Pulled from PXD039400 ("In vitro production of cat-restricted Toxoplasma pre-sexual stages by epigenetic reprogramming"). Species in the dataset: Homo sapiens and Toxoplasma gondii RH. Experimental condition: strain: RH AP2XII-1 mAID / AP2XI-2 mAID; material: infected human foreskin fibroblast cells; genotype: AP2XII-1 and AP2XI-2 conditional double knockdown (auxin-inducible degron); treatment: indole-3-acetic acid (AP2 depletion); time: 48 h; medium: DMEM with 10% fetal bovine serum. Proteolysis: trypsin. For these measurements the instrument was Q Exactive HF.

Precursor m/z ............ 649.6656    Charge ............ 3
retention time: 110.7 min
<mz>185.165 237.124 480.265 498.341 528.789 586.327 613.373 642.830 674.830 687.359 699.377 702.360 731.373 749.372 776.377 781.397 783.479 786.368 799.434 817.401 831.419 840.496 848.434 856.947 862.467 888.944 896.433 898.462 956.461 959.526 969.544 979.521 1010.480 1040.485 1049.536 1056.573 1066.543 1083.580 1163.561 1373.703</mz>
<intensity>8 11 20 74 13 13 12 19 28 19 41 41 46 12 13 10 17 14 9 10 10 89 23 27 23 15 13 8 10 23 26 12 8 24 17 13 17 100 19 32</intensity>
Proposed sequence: AVDTVLGANAERVEEM[Oxidation]VK
Reliability: low, 60%
Alternatives: none found
Precursor neutral mass: 1945.975 Da
Peak identities:
642.83	y12-CH4SO^2+
674.83	y12^2+
699.38	y13-CH4SO^2+
731.37	y13^2+
799.43	y15-CH4SO^2+
831.42	y15^2+
856.95	y16-CH4SO^2+
888.94	y16^2+